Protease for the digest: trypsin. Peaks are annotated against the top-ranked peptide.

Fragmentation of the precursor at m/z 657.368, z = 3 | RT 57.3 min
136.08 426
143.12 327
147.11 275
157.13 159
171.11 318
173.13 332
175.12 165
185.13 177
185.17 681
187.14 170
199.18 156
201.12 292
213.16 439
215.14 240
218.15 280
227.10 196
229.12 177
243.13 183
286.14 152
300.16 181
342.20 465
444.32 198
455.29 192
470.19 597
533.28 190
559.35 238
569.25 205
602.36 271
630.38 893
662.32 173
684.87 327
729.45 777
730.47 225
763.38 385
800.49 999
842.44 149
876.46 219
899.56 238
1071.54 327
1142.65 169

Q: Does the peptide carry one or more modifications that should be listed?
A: No, there is none to report.

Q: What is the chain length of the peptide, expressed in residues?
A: 19 residues.

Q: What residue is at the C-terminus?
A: Lysine (K).

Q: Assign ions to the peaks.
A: 143.12 = int. VA-CO | 147.11 = y1 | 157.13 = int. IA-CO | 171.11 = int. VA | 185.13 = int. IA | 185.17 = a2 | 201.12 = y2-NH3 | 213.16 = b2 | 215.14 = int. EL-CO | 218.15 = y2 | 227.10 = int. PE | 229.12 = int. VE | 243.13 = int. EL | 286.14 = int. GEV | 300.16 = int. EVA | 342.20 = b3 | 444.32 = y4 | 455.29 = b4 | 470.19 = int. PEGGE | 559.35 = y5 | 569.25 = int. PEGGEV | 602.36 = b5 | 630.38 = y6 | 684.87 = y14²⁺ | 729.45 = y7 | 800.49 = y8 | 899.56 = y9 | 1071.54 = b10 | 1142.65 = y12

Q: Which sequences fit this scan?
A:
1. LVELFPEGGEVAVADLIAK | 0.99

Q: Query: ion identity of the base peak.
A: The m/z 800.49 peak is y8, meaning the last 8 residues (AVADLIAK), charge 1+.

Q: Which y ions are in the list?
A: y1, y2, y4, y5, y6, y7, y8, y9, y12 and y14.